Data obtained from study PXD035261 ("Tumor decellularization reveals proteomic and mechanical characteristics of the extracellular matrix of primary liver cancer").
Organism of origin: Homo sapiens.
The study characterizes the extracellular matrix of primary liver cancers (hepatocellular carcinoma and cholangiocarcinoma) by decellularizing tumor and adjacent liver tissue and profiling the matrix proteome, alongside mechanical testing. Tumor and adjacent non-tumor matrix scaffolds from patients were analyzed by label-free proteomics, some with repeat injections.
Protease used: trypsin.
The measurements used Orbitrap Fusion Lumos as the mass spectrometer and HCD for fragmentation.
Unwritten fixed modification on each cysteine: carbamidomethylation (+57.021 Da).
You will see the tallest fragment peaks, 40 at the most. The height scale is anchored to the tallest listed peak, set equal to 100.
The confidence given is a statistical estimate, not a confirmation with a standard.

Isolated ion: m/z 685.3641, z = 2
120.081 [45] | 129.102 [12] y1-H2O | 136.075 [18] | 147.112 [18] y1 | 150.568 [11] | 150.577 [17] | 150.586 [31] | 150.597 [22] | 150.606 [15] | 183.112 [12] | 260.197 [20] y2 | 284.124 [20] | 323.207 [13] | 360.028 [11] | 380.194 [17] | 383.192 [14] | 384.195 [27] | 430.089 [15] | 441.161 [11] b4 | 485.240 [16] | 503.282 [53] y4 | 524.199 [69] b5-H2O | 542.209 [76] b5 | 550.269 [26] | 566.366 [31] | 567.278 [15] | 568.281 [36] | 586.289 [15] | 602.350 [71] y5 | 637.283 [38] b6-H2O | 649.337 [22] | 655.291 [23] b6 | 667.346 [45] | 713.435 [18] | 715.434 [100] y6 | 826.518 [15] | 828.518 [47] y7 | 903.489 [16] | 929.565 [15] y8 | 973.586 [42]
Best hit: EVN[Ammonia-loss]DTLLVNELK
Estimated confidence: 0.70
Other candidates: -